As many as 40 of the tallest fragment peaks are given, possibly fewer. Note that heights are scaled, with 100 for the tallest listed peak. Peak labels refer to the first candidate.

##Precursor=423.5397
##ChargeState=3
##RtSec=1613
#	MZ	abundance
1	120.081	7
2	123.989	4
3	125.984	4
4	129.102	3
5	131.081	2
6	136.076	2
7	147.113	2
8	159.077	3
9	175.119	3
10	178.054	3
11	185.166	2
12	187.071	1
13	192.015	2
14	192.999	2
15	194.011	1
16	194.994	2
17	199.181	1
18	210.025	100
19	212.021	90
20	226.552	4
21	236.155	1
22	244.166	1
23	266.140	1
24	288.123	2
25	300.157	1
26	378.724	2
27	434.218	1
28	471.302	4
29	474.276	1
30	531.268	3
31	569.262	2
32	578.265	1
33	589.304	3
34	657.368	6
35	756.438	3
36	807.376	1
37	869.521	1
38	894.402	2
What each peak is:
ion	m/z
y1 +R	175.119
y4 +KNG	474.276
y5 +D	589.304
y6 +W[+31.9898]	807.376
y7 +S	894.402
y10^2 +GGF	578.265
y10-H2O^2	569.262
Imm-F	120.081
Possible peptides:
#1 LGGFSW[+31.9898]DKNGR	tentative, 40%
#2 anything else	tentative, 60%

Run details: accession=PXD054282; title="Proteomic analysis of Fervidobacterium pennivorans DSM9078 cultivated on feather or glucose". This one is from Fervidobacterium pennivorans DSM 9078. Experimental condition: strain: DSM 9078; genome: CP003260. Digestion of the proteins employed trypsin. Measurements were performed with Orbitrap Exploris 480 as the instrument.